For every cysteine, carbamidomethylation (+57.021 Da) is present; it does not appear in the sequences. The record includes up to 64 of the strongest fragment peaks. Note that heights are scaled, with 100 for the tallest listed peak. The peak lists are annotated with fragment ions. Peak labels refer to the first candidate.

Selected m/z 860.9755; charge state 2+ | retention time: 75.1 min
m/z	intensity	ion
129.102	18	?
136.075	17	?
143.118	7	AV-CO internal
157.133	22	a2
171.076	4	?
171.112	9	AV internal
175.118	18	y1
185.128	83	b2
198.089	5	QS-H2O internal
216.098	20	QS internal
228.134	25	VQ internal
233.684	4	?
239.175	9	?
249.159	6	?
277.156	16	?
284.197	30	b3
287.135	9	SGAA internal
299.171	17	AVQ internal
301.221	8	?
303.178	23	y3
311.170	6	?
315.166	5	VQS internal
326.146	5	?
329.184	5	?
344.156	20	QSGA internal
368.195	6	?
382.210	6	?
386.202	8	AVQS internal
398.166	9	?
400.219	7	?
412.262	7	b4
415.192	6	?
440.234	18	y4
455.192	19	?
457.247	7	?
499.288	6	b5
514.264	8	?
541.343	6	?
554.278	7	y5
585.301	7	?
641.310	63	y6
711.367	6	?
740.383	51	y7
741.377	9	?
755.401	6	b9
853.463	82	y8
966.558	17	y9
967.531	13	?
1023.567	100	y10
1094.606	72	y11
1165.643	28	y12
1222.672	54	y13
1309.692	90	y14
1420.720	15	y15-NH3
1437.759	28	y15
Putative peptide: IAVQSGAAGIIVSNHGAR
ID confidence: high
Mods: none; Error: -0.9 ppm; Explained intensity: 82%; Bond coverage: 15 of 17; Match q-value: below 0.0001; From protein: (S)-2-hydroxy-acid oxidase (LOC100777153, B0M1B1); Location: 240-257; Species: Glycine max; Observed mass: 1719.936 Da; Stretches of unproven order: I1-A2, G16-A17

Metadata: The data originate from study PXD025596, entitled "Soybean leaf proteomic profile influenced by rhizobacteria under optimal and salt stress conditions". Material from Glycine max was analysed. Sample details: material: leaf; setting: growth chamber, vermiculite; time: 28 days after planting. Protease: trypsin. For these measurements the instrument was Q Exactive HF.